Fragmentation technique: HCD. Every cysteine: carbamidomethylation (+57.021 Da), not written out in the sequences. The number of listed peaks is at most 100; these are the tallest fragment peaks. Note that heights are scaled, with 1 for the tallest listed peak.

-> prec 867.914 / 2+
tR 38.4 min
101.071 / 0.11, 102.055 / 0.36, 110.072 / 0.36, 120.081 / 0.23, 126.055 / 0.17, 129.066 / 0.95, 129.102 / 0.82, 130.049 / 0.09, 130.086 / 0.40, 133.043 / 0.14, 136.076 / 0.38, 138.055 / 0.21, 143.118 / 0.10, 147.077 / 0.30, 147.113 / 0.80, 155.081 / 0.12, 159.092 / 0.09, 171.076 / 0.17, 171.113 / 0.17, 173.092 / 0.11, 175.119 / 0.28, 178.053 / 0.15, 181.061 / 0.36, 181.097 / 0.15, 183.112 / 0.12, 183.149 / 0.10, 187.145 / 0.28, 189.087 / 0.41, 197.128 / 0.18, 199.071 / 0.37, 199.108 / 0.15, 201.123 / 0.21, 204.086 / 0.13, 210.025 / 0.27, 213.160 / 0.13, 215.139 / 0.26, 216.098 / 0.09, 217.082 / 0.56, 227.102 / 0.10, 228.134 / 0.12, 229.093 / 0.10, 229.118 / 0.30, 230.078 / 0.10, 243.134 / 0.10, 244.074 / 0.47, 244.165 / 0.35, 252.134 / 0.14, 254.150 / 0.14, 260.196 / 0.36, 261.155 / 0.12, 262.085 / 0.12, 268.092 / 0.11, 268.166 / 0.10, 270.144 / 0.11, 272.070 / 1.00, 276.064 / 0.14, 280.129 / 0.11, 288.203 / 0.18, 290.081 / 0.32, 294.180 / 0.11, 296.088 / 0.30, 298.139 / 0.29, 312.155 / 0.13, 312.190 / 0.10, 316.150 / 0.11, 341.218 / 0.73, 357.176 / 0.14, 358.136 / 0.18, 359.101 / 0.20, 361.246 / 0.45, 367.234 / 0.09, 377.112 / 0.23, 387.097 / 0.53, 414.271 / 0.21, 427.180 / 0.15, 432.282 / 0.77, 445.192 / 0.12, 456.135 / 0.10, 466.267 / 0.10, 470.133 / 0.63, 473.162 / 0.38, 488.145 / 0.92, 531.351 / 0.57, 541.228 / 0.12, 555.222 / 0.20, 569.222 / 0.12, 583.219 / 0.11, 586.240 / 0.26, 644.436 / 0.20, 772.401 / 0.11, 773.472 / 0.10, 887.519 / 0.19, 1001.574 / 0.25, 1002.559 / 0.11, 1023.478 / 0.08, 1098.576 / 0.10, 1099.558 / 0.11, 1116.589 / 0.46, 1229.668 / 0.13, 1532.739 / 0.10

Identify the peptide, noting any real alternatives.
{"ECDTLDNNEIVATIK": "high"}

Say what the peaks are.
102.055: a1+
129.102: y1-H2O+
130.086: y1-NH3+
133.043: immonium C(cam)
147.113: y1+
260.196: y2+
262.085: a2+
272.070: b2-H2O+
290.081: b2+
357.176: internal NEI
358.136: internal NNE
361.246: y3+
377.112: a3+
387.097: b3-H2O+
414.271: y4-H2O+
432.282: y4+
445.192: internal DTLD
473.162: internal DNNE
488.145: b4-H2O+
531.351: y5+
644.436: y6+
773.472: y7+
887.519: y8+
1001.574: y9+
1098.576: y10-H2O+
1099.558: y10-NH3+
1116.589: y10+
1229.668: y11+